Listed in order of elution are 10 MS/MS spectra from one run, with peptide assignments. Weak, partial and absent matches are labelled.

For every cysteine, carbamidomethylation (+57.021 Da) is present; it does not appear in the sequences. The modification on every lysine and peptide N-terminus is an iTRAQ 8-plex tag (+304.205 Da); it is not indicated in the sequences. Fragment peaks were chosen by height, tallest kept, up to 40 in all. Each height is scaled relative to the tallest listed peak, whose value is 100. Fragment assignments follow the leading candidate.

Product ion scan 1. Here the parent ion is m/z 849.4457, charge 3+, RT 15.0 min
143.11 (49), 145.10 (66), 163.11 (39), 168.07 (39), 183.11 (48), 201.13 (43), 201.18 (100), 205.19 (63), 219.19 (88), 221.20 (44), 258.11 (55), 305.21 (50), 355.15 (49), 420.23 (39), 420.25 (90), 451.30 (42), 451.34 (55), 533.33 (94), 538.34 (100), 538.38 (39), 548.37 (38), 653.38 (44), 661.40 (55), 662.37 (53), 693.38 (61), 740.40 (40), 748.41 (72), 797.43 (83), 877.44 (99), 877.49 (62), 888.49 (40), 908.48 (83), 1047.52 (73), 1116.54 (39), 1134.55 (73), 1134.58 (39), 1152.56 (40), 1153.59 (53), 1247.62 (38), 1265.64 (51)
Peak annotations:
653.38 y3+ +N(deam)SK
740.40 y4+ +S
797.43 y5+ +G
1153.59 y8+ +EVQ
420.25 b1+ +D
533.33 b2+ +L
748.41 b4+ +QS
1152.56 b8+
1265.64 b9+ +I
908.48 y6-NH3+
1047.52 b7-H2O+
1134.55 b8-H2O+
1247.62 b9-H2O+
305.21 tag ion
First choice: DLQSETSSIQEVQGSN(deam)SK
Chance of being right: 90%
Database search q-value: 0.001; Order taken from the database: Q3-S4, E5-S8, E11-Q13, N16-K18

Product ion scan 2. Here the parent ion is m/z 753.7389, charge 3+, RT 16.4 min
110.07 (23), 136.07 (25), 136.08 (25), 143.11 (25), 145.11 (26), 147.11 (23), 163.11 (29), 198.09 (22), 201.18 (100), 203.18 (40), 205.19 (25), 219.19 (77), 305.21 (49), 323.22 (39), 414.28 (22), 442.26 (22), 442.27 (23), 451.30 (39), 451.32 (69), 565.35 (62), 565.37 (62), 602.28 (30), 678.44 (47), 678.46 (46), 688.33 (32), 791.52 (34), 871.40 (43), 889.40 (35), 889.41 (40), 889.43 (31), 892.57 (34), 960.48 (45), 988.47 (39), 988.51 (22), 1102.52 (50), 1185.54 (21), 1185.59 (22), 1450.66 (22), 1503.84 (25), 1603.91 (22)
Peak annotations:
451.32 y1+ +K
565.35 y2+ +N
678.44 y3+ +I
791.52 y4+ +L
892.57 y5+ +T
442.27 b1+ +H
688.33 b3+ +MD
889.41 b6+ +GSG
988.47 b7+ +V
1102.52 b8+ +N
602.28 b9++ +T
871.40 b6-H2O+
1185.54 b9-H2O+
1450.66 b11-NH3+
414.28 a1+
960.48 a7+
442.26 int TLIN
110.07 imm. H
136.07 imm. Y
First choice: HMDGSGVNTYTLINK as its M+1 isotope
Chance of being right: 99%
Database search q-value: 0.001; Protein's organism: Arachis hypogaea; Order taken from the database: M2-D3, G4-G6

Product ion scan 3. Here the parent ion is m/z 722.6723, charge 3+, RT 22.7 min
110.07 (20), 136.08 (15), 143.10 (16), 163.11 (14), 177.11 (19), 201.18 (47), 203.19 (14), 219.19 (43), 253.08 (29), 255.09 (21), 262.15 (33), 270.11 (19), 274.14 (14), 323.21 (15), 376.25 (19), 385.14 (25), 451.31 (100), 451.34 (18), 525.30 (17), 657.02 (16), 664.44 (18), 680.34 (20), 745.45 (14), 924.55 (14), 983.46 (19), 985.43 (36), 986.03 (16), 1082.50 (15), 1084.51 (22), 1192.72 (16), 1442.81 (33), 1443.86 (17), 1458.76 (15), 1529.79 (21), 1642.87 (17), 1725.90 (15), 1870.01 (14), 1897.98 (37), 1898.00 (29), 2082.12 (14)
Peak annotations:
262.15 y2+ +SR
680.34 y6+
1082.50 y10+
525.30 b2+ +GY
985.43 b6+
1084.51 b7+ +V
136.08 imm. Y
First choice: GYTEDDVVSTDFVGDSR
Chance of being right: 60%

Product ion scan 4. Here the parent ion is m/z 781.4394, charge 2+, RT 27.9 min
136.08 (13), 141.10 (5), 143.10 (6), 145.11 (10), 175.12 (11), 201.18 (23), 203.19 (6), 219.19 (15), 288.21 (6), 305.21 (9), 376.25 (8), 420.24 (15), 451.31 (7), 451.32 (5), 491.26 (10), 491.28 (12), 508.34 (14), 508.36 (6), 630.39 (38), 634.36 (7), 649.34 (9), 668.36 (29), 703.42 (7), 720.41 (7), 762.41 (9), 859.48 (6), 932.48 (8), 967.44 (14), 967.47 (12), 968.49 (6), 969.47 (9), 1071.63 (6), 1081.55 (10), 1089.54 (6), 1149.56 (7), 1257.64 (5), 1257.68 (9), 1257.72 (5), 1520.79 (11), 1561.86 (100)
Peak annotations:
175.12 y1+ +R
630.39 y6+
859.48 y8+ +NN(deam)
1071.63 y10+ +LV
376.25 b1+ +A
491.28 b2+ +D
703.42 b4+ +LV
932.48 b6+ +NN(deam)
305.21 tag ion
First choice: ADLVNN(deam)LGTIAR
Chance of being right: 40%

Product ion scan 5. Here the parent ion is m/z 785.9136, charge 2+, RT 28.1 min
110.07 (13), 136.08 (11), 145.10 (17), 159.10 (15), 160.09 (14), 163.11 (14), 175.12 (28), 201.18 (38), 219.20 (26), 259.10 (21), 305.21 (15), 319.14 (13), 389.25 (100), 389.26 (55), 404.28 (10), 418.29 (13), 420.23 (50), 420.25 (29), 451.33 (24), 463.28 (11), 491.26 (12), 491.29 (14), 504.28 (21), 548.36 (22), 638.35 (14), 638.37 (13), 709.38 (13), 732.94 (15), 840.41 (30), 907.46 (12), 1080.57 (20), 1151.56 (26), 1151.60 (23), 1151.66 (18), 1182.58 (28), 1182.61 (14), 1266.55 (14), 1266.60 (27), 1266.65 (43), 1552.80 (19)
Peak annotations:
175.12 y1+ +R
389.25 y3+ +TL
504.28 y4+ +N(deam)
1080.57 y9+
1151.60 y10+ +A
420.23 b1+ +D
638.35 b3+ +AF
709.38 b4+ +A
840.41 b5+ +M
1182.58 b8+ +INN(deam)
1266.60 b9-NH3+
463.28 a2+
First choice: DAFAMINN(deam)TLR
Chance of being right: 99%
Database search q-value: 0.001; Order taken from the database: I6-N7, T9-L10

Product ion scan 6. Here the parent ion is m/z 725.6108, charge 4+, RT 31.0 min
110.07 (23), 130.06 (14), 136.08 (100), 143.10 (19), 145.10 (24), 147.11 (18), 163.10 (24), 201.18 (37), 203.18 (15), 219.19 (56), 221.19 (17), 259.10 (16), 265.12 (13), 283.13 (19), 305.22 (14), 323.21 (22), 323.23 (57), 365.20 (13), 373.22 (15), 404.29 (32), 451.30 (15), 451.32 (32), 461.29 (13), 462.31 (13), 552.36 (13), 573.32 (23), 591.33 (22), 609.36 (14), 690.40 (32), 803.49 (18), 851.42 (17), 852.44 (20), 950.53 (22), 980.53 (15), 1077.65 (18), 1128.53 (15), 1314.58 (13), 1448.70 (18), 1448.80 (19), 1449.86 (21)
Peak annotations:
851.42 y7+
1128.53 y9+ +NY
1314.58 y11+ +AD
591.33 b3+ +GQT
690.40 b4+ +V
803.49 b5+ +L
573.32 b3-H2O+
110.07 imm. H
136.08 imm. Y
First choice: GQTVLFVGDLSYADNYPNHDNVR as its M+1 isotope
Chance of being right: 60%

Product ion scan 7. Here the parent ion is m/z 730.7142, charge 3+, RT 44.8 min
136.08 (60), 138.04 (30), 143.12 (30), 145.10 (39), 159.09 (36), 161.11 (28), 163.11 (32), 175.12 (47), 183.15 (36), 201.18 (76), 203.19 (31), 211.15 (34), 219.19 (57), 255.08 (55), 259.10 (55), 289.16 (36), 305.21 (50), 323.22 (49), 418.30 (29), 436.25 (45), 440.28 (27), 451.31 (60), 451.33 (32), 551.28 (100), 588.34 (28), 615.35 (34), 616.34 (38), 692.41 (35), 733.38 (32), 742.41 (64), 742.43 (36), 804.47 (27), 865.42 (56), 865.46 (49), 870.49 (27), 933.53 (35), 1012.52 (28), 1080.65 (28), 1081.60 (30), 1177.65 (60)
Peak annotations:
175.12 y1+ +R
289.16 y2+ +N
588.34 y4+ +WL
742.41 y6+ +PG
1177.65 y10+
436.25 b1+ +M
551.28 b2+ +D
1012.52 b6+
733.38 b4-H2O+
305.21 tag ion
First choice: MDLSNFPPIQPGWLNR as its M+1 isotope
Chance of being right: 75%

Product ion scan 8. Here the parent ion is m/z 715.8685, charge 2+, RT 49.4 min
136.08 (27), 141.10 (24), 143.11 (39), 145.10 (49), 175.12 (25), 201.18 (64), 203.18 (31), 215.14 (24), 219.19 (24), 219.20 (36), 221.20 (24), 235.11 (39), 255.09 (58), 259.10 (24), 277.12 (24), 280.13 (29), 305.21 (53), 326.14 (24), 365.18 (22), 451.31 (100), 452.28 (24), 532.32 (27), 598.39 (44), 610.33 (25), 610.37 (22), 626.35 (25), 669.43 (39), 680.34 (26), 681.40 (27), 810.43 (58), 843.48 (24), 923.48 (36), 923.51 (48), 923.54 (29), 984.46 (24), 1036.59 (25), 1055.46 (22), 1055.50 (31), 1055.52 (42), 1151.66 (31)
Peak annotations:
280.13 y2+ +FN
810.43 b5+
923.51 b6+ +L
1036.59 b7+ +I
First choice: TGFAELIDFN
Chance of being right: 55%

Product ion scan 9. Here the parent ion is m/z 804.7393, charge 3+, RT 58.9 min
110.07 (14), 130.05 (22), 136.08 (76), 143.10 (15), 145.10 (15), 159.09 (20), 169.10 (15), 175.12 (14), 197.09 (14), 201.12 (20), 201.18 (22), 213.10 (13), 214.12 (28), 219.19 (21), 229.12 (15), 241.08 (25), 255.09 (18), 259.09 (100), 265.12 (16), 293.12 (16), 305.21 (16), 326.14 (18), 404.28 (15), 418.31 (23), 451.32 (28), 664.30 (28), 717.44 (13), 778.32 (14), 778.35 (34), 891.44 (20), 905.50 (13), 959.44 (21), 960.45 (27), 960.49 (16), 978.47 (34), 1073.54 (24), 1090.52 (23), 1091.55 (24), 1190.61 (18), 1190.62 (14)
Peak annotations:
664.30 b3+ +EDN(deam)
778.35 b4+ +N
891.44 b5+ +L
978.47 b6+ +S
1091.55 b7+ +L
1190.62 b8+ +V
130.05 y1-H2O+
259.09 y2-H2O+
960.45 b6-H2O+
1073.54 b7-H2O+
201.12 int LS
229.12 int VE
265.12 int EY-CO
293.12 int EY
136.08 imm. Y
305.21 tag ion
First choice: EDN(deam)NLSLVEYELVNVVEE
Chance of being right: 80%

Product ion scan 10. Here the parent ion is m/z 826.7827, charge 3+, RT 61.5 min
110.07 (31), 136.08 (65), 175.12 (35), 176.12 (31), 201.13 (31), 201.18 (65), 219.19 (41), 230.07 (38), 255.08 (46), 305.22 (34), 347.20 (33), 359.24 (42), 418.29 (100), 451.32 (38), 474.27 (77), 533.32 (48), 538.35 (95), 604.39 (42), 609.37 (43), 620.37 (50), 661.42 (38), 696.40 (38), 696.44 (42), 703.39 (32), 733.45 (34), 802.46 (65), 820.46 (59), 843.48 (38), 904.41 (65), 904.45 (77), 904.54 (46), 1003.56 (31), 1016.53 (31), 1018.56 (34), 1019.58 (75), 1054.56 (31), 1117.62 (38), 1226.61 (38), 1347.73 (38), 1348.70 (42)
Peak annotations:
175.12 y1+ +R
359.24 y3+ +AL
1016.53 y9+
418.29 b1+ +I
604.39 b3+ +SV
661.42 b4+ +G
1018.56 b7+ +IED
1117.62 b8+ +V
1226.61 y11-H2O+
First choice: ISVGIEDVNDLISDLDNALR as its M+3 isotope
Chance of being right: 60%
Not ruled out: ISVGIEDVNDLISDLDN(deam)ALR as its M+2 isotope [15%]; ISVGIEDVN(deam)DLISDLDNALR as its M+2 isotope [5%]

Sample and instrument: Biological source: Arachis hypogaea. Sample details: run type: fraction series; material: shell; extract: high-pH reversed-phase peptide fraction; itraq channels: mixed treatment conditions. The digest was prepared with trypsin. MS/MS acquired on TripleTOF 5600.